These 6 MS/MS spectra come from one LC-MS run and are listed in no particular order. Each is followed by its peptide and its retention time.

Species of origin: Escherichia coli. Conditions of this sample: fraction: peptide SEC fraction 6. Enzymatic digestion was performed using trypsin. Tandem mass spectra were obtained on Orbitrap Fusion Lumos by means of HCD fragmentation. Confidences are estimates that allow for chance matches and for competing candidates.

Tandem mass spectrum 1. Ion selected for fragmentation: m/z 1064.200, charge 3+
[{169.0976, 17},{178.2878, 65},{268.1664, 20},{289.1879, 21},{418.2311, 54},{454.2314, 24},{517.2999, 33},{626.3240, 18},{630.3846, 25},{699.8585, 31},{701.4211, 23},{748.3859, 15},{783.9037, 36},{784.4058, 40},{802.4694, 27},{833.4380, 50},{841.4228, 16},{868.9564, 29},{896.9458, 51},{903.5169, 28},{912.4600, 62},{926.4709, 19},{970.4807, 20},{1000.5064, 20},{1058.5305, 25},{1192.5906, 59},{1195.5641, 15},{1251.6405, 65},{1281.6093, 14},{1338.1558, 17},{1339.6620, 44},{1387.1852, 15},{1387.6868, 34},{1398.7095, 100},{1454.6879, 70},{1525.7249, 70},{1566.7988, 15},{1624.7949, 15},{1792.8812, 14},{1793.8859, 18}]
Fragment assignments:
289.1879 y3 +AAK
418.2311 y4 +E
517.2999 y5 +V
630.3846 y6 +L
701.4211 y7 +A
802.4694 y8 +T
903.5169 y9 +T
1192.5906 y11 +EC[+57.0215]
1339.6620 y12 +F
1454.6879 y13 +D
1525.7249 y14 +A
1624.7949 y15 +V
1792.8812 y17 +PA
896.9458 y17²⁺
970.4807 y18²⁺ +F
841.4228 b8
912.4600 b9 +A
1251.6405 b12 +PLE
626.3240 b12²⁺
1398.7095 b13 +F
699.8585 b13²⁺
748.3859 b14²⁺ +P
1566.7988 b15 +A
783.9037 b15²⁺
833.4380 b16²⁺ +V
868.9564 b17²⁺ +A
926.4709 b18²⁺ +D
1387.1852 b26²⁺
1058.5305 p-NH3³⁺
169.0976 internal-AP
268.1664 internal-PAV
454.2314 internal-PAVAD
784.4058 b15²⁺ iso1
1387.6868 b26²⁺ iso1
1793.8859 y17 iso1
Likeliest peptide: LDGASLHFAPLEFPAVADFEC[+57.0215]TTALVEAAK (confidence 99%)
Recorded at 78.2 min

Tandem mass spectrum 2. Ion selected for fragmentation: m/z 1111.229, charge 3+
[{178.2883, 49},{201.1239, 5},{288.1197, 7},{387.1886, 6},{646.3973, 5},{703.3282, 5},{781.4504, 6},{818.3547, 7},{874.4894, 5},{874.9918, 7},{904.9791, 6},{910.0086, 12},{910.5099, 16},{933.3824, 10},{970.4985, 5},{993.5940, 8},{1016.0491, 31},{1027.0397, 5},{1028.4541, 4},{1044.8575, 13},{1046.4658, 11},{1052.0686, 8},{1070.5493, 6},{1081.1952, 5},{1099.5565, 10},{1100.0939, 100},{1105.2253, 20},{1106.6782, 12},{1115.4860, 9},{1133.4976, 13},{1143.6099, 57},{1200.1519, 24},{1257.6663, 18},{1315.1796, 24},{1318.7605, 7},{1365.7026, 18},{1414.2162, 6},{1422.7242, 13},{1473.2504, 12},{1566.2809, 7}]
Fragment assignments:
646.3973 y6
993.5940 y9 +PLH
1106.6782 y10 +I
1318.7605 y12 +PD
781.4504 y14²⁺ +SR
874.4894 y15²⁺ +W
910.0086 y16²⁺ +A
1016.0491 y18²⁺ +PD
1100.0939 y20²⁺ +PA
1143.6099 y21²⁺ +S
1200.1519 y22²⁺ +L
1257.6663 y23²⁺ +D
1315.1796 y24²⁺ +D
1365.7026 y25²⁺ +T
1422.7242 y26²⁺ +N
1473.2504 y27²⁺ +T
1566.2809 y29²⁺ +GE
201.1239 b2 +VT
387.1886 b4 +GE
703.3282 b7 +TNT
818.3547 b8 +D
933.3824 b9 +D
1046.4658 b10 +L
1133.4976 b11 +S
1414.2162 y26-NH3²⁺
1028.4541 b10-H2O
1115.4860 b11-H2O
1105.2253 p-H2O³⁺
288.1197 internal-TGE
874.9918 y15²⁺ iso1
910.5099 y16²⁺ iso1
Likeliest peptide: VTGETNTDDLSPAPDAWSRPDIPLHALAMLK (confidence 99%)
Recorded at 47.1 min

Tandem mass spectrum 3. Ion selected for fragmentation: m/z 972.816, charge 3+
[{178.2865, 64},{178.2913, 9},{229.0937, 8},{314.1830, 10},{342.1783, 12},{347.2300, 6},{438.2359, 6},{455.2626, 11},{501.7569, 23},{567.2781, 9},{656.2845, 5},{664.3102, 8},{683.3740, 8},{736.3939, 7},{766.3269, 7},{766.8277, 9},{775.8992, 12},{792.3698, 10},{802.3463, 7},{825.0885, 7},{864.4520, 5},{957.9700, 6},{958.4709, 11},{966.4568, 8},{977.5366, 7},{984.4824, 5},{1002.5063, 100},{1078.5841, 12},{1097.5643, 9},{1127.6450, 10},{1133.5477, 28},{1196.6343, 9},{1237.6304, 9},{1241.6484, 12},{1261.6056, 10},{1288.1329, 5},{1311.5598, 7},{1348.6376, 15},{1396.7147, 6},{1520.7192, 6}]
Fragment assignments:
664.3102 y6
792.3698 y7 +Q
1002.5063 y9 +PL
501.7569 y9²⁺
1133.5477 y10 +M
567.2781 y10²⁺
1261.6056 y11 +Q
1348.6376 y12 +S
1520.7192 y14 +TA
1288.1329 y23²⁺
229.0937 b3 +GGN
342.1783 b4 +L
455.2626 b5 +I
683.3740 b7 +DL
984.4824 b9 +DW
1097.5643 b10 +L
1196.6343 b11 +V
1396.7147 b13 +EA
957.9700 y18-H2O²⁺
958.4709 y18-NH3²⁺
438.2359 b5-NH3
314.1830 a4
Likeliest peptide: GGNLIDLDWLVEATASQMPLQMDTAAR (confidence 99%)
Recorded at 96.7 min

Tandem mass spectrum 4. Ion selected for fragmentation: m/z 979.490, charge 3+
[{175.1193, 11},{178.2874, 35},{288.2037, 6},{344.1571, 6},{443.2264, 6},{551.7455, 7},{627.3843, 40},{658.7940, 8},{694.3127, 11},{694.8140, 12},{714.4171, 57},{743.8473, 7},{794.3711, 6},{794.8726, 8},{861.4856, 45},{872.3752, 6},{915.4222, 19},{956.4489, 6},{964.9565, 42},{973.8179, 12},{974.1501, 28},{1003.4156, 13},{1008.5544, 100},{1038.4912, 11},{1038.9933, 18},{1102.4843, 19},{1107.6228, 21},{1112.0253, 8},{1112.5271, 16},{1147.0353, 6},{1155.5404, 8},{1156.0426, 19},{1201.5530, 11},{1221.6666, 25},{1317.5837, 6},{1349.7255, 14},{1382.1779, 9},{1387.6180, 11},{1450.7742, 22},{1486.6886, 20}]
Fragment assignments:
175.1193 y1 +R
288.2037 y2 +I
627.3843 y5 +PEL
714.4171 y6 +S
861.4856 y7 +F
1008.5544 y8 +F
1107.6228 y9 +V
1221.6666 y10 +N
1349.7255 y11 +Q
1450.7742 y12 +T
872.3752 b8
1003.4156 b9 +M
1102.4843 b10 +V
551.7455 b10²⁺
1201.5530 b11 +V
658.7940 b12²⁺ +D
1387.6180 b13 +A
694.3127 b13²⁺
1486.6886 b14 +V
743.8473 b14²⁺
794.3711 b15²⁺ +T
915.4222 b17²⁺ +QN
964.9565 b18²⁺ +V
1038.4912 b19²⁺ +F
1112.0253 b20²⁺ +F
1155.5404 b21²⁺ +S
956.4489 b18-NH3²⁺
1147.0353 b21-NH3²⁺
973.8179 p-NH3³⁺
344.1571 internal-TQN
443.2264 internal-VTQN
694.8140 b13²⁺ iso1
794.8726 b15²⁺ iso1
974.1501 p-NH3³⁺ iso1
1038.9933 b19²⁺ iso1
1112.5271 b20²⁺ iso1
1156.0426 b21²⁺ iso1
Likeliest peptide: MHGLGNDFMVVDAVTQNVFFSPELIR (confidence 99%)
Recorded at 74.3 min

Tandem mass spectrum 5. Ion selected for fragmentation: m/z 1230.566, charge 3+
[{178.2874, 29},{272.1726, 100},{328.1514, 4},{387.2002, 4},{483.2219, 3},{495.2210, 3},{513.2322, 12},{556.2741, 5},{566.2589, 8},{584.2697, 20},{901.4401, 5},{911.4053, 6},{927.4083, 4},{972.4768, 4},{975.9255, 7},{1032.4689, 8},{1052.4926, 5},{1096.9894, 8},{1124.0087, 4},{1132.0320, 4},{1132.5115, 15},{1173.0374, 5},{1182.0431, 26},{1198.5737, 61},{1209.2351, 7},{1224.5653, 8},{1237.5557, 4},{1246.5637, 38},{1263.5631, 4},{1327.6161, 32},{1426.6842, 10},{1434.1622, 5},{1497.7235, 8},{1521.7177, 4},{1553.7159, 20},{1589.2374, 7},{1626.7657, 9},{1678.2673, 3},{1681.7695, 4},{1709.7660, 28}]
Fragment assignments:
272.1726 y2 +PR
387.2002 y3 +D
901.4401 y8
972.4768 y9 +A
1198.5737 y11 +PE
1327.6161 y12 +E
1426.6842 y13 +V
1497.7235 y14 +A
1626.7657 y15 +E
1132.0320 y20²⁺
1553.7159 y27²⁺
1589.2374 y28²⁺ +A
1681.7695 y30²⁺ +GQ
328.1514 b3 +TPE
513.2322 b5 +GQ
584.2697 b6 +A
1052.4926 b10
911.4053 b16²⁺
975.9255 b17²⁺ +E
1032.4689 b18²⁺ +I
1096.9894 b19²⁺ +E
1132.5115 b20²⁺ +A
1182.0431 b21²⁺ +V
1246.5637 b22²⁺ +E
1709.7660 b31²⁺
1521.7177 y27-CH4SO²⁺
495.2210 b5-H2O
566.2589 b6-H2O
1173.0374 b21-H2O²⁺
1237.5557 b22-H2O²⁺
556.2741 a6
1209.2351 p-CH4SO³⁺
1224.5653 p-H2O³⁺
483.2219 internal-PEGQA
Likeliest peptide: TPEGQAPEEIIM[+15.9949]DQHEEIEAVEPEASAEQVDPR (confidence 98%)
Recorded at 27.2 min

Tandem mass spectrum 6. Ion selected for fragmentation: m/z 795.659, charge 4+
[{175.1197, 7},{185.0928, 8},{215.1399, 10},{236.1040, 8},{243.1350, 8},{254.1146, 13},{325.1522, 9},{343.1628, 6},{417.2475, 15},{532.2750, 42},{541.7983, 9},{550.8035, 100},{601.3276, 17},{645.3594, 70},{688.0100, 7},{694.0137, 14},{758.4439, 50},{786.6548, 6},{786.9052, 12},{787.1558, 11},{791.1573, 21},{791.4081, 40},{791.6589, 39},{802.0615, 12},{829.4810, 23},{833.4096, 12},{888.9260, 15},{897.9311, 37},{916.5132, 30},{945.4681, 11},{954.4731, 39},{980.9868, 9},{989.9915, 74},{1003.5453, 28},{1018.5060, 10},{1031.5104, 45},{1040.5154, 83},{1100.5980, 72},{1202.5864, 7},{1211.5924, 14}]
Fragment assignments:
175.1197 y1 +R
417.2475 y3 +IE
532.2750 y4 +D
645.3594 y5 +L
758.4439 y6 +I
829.4810 y7 +A
916.5132 y8 +S
1003.5453 y9 +S
1100.5980 y10 +P
550.8035 y10²⁺
601.3276 y11²⁺ +T
243.1350 b2 +EL
833.4096 b15²⁺
897.9311 b16²⁺ +E
954.4731 b17²⁺ +L
989.9915 b18²⁺ +A
1040.5154 b19²⁺ +T
694.0137 b19³⁺
1211.5924 b23²⁺
541.7983 y10-H2O²⁺
888.9260 b16-H2O²⁺
945.4681 b17-H2O²⁺
980.9868 b18-H2O²⁺
1031.5104 b19-H2O²⁺
1202.5864 b23-H2O²⁺
215.1399 a2
791.1573 p-H2O⁴⁺
791.4081 p-NH3⁴⁺
185.0928 internal-PS
343.1628 internal-PSSA
791.6589 p-NH3⁴⁺ iso1
Likeliest peptide: ELLTQMGHLYGHVADELATPSSAILDIER (confidence 99%)
Recorded at 54.8 min